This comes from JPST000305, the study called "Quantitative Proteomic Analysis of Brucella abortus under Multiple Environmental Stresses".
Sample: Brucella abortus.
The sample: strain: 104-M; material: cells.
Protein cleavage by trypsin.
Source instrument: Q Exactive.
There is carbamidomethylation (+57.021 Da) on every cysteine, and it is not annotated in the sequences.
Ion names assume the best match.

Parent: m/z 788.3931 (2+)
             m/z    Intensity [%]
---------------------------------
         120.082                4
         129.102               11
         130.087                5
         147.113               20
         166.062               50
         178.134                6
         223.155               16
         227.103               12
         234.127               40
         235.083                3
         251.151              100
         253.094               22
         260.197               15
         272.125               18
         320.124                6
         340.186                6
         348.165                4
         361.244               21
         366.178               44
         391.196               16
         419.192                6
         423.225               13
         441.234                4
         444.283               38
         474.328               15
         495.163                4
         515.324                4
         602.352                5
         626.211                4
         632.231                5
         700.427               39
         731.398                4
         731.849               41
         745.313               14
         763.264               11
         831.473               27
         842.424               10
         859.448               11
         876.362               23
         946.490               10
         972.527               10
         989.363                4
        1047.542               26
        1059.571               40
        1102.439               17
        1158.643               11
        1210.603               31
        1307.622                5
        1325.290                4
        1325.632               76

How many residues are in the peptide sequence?
A total of 13 residues.

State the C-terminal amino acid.
Lysine (K).

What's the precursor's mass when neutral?
1574.772 Da, from (m/z − 1.00728) × 2.

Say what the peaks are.
147.113,y1
260.197,y2
361.244,y3
474.328,y4
700.427,y6
831.473,y7
946.490,y8
1047.542,y9
1210.603,y10
1325.632,y11
731.849,y12 2+
251.151,b2
366.178,b3
745.313,b6
876.362,b7
129.102,y1-H2O
130.087,y1-NH3
1307.622,y11-H2O
348.165,b3-H2O
223.155,a2
227.103,int(PE)
253.094,int(HD)
340.186,int(PEI)
441.234,int(PEIT)

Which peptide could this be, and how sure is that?
IHDYTDMPEITLK
Match probability: 99%
Lower-ranked matches: none
Apparently also in the isolation window: VGDFVSIQESAPISK, 2+, precursor 788.92. Ions: b3 272.125, b4 419.192, y4 444.283, y6 602.352, y7 731.398, y8 859.448, y10 1059.571, y11 1158.643